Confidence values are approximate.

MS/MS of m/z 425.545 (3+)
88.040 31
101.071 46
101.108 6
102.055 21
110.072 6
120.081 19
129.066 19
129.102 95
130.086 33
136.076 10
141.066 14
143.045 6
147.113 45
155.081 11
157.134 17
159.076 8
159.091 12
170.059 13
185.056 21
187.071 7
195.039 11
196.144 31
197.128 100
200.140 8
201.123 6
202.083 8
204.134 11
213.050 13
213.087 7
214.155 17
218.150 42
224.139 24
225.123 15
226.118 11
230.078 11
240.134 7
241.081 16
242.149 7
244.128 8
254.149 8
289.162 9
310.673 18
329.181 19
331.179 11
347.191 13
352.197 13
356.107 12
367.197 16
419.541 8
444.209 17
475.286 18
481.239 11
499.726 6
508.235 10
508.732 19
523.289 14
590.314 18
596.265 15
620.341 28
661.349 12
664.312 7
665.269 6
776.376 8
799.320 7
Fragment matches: 147.113 [y(1)], 218.150 [y(2)], 347.191 [y(3)], 475.286 [y(4)], 590.314 [y(5)], 661.349 [y(6)], 331.179 [y(6)++], 776.376 [y(7)], 242.149 [b(2)], 129.102 [y(1)-H2O], 130.086 [y(1)-NH3], 200.140 [y(2)-H2O], 201.123 [y(2)-NH3], 329.181 [y(3)-H2O], 444.209 [y(8)-H2O++], 508.235 [y(9)-H2O++], 508.732 [y(9)-NH3++], 224.139 [b(2)-H2O], 225.123 [b(2)-NH3], 352.197 [b(3)-H2O], 481.239 [b(4)-H2O], 596.265 [b(5)-H2O], 101.071 [a(1)], 214.155 [a(2)], 419.541 [precursor-H2O+++], 88.040 [Imm-D], 101.108 [Imm-K], 102.055 [Imm-E]
Peptide: QLQEDADKEAK
Est. probability: 0.99
Other contenders: none found
Modifications: none | Theoretical neutral mass: 1273.6150 Da | Matched intensity: 53% | Protein match: Guanine nucleotide-binding protein G(T) subunit alpha-2 isoform X1 (gnat2, A0AC58G638) | Residues: 22-32 | Stretches of unproven order: Q1-L2, Q3-E4

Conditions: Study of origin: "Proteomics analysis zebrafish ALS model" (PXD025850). The sample analysed here came from Danio rerio. Experimental condition: material: whole larvae; time: 6 days post fertilization. Proteins were subjected to digestion with trypsin. Recorded on Q Exactive.